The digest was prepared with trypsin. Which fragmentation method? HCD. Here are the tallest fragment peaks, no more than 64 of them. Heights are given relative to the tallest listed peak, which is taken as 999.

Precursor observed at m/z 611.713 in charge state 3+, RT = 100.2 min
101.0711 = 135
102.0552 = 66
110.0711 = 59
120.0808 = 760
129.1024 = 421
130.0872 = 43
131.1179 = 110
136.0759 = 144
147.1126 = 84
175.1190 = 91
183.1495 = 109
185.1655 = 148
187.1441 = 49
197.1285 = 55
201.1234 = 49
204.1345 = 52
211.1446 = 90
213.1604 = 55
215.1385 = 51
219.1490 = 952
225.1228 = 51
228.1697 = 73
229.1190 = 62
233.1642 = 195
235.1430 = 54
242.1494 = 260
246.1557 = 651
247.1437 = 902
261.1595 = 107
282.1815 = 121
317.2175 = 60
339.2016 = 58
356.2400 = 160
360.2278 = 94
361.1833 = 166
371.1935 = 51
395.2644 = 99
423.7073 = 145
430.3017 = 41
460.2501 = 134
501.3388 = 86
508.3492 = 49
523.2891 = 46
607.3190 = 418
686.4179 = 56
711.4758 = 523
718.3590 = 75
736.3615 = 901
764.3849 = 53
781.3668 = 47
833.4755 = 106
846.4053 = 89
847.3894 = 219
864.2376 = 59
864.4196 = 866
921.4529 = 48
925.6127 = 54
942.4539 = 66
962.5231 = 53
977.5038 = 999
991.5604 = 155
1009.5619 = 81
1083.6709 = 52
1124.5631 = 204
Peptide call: VKPSPIQSATIPIALLGK (prob. 0.99)
Molecular formula: C85H149N21O23
Monoisotopic mass: 1832.1135 Da
Share of listed intensity explained: 22%
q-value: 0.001
Ion assignments: 101.0711 -> immonium Q, 129.1024 -> y1-H2O, 130.0872 -> y1-NH3, 147.1126 -> y1, 204.1345 -> y2, 211.1446 -> b2-NH3, 228.1697 -> b2, 246.1557 -> b5-H2O++, 317.2175 -> y3, 356.2400 -> y7++, 430.3017 -> y4, 501.3388 -> y5, 711.4758 -> y7, 925.6127 -> y9, 991.5604 -> b10-H2O, 1009.5619 -> b10, 1083.6709 -> y11